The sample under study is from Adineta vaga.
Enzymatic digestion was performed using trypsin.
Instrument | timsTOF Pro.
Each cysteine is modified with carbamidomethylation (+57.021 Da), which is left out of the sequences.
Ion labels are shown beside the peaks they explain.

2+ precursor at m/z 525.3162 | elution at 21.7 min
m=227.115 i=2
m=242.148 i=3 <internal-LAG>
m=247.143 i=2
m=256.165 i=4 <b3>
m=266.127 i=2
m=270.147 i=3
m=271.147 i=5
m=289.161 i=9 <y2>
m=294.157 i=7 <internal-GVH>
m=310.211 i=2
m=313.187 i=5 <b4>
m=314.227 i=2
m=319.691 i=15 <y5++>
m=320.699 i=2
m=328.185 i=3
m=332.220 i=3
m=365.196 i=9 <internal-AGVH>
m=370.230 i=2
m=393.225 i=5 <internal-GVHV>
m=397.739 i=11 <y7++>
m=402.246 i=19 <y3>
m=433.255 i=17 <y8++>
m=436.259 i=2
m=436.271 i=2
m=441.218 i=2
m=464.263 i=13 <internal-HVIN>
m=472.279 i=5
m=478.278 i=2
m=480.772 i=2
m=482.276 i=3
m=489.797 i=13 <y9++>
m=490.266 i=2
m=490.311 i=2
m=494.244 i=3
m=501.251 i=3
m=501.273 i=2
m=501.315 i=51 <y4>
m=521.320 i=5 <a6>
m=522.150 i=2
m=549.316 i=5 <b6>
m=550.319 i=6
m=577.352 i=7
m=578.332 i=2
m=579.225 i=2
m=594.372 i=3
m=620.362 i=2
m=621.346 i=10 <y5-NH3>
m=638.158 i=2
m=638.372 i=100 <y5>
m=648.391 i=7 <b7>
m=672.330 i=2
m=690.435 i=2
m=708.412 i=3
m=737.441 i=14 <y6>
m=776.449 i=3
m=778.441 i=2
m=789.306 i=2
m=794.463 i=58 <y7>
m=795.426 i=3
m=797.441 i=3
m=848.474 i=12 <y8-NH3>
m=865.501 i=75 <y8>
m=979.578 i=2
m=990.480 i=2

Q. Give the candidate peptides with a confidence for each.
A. ALAGVHVINR [0.99]

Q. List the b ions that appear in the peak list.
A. b3, b4, b6 and b7.